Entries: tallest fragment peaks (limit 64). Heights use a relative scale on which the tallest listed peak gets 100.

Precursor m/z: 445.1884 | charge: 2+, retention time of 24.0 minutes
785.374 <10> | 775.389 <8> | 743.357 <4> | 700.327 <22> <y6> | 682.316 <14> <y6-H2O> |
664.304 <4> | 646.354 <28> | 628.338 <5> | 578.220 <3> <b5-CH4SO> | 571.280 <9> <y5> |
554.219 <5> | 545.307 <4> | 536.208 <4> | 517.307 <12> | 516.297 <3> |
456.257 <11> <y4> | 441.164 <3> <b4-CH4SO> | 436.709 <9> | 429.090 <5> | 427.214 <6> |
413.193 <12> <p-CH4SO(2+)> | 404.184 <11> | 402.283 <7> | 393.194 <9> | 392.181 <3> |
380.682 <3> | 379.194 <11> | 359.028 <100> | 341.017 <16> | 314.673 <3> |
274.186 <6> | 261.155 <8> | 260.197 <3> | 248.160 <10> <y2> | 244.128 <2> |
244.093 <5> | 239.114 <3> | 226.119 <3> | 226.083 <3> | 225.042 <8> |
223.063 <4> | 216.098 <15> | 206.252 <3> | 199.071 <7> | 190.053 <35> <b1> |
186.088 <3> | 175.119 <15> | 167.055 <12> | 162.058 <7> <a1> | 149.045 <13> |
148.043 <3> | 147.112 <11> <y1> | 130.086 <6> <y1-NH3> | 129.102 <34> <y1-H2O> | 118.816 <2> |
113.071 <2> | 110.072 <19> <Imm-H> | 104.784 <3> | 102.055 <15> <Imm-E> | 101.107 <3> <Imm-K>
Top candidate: (+42.01)-M(+15.99)EDAHTK
Confidence: 0.99
Modified residues: acetylation on the N-terminus and oxidation on M1
Molecular formula: C35H56N10O15S
Mass error: -2.8 ppm
Explained intensity: 35%

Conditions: The digest was prepared with trypsin. Spectra from Q Exactive, fragmentation method HCD.